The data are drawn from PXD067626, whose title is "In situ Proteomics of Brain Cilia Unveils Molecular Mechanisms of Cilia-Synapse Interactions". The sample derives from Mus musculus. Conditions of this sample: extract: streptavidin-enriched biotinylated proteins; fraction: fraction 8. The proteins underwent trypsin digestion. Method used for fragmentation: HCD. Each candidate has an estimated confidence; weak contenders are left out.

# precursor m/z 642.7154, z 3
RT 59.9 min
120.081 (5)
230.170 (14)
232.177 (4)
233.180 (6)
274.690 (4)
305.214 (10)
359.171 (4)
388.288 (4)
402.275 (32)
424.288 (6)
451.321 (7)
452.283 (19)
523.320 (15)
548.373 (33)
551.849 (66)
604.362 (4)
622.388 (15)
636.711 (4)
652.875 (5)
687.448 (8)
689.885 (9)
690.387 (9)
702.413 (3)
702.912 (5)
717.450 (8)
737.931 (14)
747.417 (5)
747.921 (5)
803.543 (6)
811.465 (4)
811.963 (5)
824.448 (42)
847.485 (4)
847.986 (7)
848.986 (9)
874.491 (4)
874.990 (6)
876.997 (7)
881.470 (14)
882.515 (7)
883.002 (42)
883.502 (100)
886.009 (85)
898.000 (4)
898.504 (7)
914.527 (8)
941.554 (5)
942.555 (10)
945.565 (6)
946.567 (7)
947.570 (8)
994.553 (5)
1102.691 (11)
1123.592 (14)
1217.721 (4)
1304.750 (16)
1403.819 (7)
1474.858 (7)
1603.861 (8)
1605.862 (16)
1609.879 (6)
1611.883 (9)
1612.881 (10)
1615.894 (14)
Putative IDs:
1. [TMTpro]-FAVSDGLEVRPK[TMTpro] 0.99
Molecular formula: C75[13C]14H146N18[15N]4O24
Calculated monoisotopic mass: 1925.1231 Da
Matched intensity: 47%
Cleavages seen: 10 of 11
Protein match: Solute carrier family 25 member 32 (Slc25a32, Q8BMG8)
Protein positions: 50-61
Observed mass: 1925.124 Da
Peak identities: 451.32 y1, 548.37 y2, 274.69 y2++, 803.54 y4, 402.28 y4++, 1102.69 y7, 551.85 y7++, 1217.72 y8, 1304.75 y9, 652.88 y9++, 1403.82 y10, 702.41 y10++, 1474.86 y11, 737.93 y11++, 452.28 b1, 523.32 b2, 622.39 b3, 824.45 b5, 881.47 b6, 994.55 b7, 1123.59 b8, 689.89 b10++, 687.45 y3-NH3, 424.29 a1, 636.71 prec-H2O+++, 120.08 imm(F), 305.21 cleaved tag, 690.39 b10++ isotope, 702.91 y10++ isotope